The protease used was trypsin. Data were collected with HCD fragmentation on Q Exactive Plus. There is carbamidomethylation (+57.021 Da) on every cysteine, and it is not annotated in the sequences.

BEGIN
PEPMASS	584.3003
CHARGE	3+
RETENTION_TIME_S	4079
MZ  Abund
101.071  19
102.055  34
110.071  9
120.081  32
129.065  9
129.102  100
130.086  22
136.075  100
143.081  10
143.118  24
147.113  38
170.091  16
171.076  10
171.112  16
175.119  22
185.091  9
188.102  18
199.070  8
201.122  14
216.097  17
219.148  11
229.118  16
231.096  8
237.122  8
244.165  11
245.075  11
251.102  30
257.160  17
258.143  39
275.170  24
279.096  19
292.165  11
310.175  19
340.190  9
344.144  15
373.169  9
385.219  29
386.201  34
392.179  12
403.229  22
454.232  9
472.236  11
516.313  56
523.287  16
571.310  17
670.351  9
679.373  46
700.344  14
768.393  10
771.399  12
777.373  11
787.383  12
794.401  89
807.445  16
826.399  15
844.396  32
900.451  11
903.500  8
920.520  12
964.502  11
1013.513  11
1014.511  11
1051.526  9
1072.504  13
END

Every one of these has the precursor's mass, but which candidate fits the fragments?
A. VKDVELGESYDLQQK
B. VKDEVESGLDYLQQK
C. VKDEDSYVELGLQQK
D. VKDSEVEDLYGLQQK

Candidate B. A count of matched b and y ions gives 7 for A, 16 for B, 6 for C and 7 for D.

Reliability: confident
Explained peaks: Q immonium = 101.071, E immonium = 102.055, y1-H2O = 129.102, y1-NH3 = 130.086, Y immonium = 136.075, internal GL-CO = 143.118, y1 = 147.113, internal GL = 171.112, internal EV-CO = 201.122, internal EV = 229.118, internal DE = 245.075, internal DY-CO = 251.102, y2-H2O = 257.160, y2-NH3 = 258.143, y2 = 275.170, internal DY = 279.096, y5²⁺ = 340.190, internal DEV = 344.144, internal KDE = 373.169, y3-H2O = 385.219, y3-NH3 = 386.201, internal LDY = 392.179, y3 = 403.229, b4-H2O = 454.232, b4 = 472.236, y4 = 516.313, b5 = 571.310, y5 = 679.373, b6 = 700.344, y6-NH3 = 777.373, b7 = 787.383, y6 = 794.401, y14²⁺ = 826.399, b8 = 844.396, y8 = 964.502, y9 = 1051.526, b10 = 1072.504